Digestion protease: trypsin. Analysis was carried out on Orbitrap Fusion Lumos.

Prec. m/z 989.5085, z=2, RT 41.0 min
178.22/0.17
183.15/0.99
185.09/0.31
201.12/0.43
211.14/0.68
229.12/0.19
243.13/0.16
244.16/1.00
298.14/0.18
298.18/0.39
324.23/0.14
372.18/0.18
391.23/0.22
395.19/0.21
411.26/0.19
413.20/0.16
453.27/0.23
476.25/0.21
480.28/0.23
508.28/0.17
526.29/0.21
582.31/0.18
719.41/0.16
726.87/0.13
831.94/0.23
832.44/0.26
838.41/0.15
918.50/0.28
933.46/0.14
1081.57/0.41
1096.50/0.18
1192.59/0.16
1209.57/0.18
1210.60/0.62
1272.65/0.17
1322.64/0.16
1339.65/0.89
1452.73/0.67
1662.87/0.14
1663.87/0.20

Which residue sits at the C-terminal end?
Lysine, symbol K.

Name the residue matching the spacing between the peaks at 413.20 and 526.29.
Spacing 113.09 -> leucine or isoleucine (L/I), residue mass 113.08.

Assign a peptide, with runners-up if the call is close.
EVSPIIEEYAQKAEFPK (0.99)

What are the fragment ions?
244.16: y2
391.23: y3
719.41: y6
918.50: y8
1081.57: y9
1210.60: y10
1339.65: y11
1452.73: y12
726.87: y12^2+
1662.87: y14
831.94: y14^2+
229.12: b2
413.20: b4
526.29: b5
1192.59: y10-H2O
298.14: b3-H2O
395.19: b4-H2O
508.28: b5-H2O
201.12: a2
183.15: internal PI-CO
185.09: internal SP
211.14: internal PI
243.13: internal IE
298.18: internal SPI
324.23: internal PII
372.18: internal IEE
411.26: internal SPII
453.27: internal PIIE
476.25: internal KAEF
582.31: internal PIIEE
832.44: y14^2+ iso1
1663.87: y14 iso1

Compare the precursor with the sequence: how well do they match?
Expected m/z 989.5120; deviation -3.6 ppm.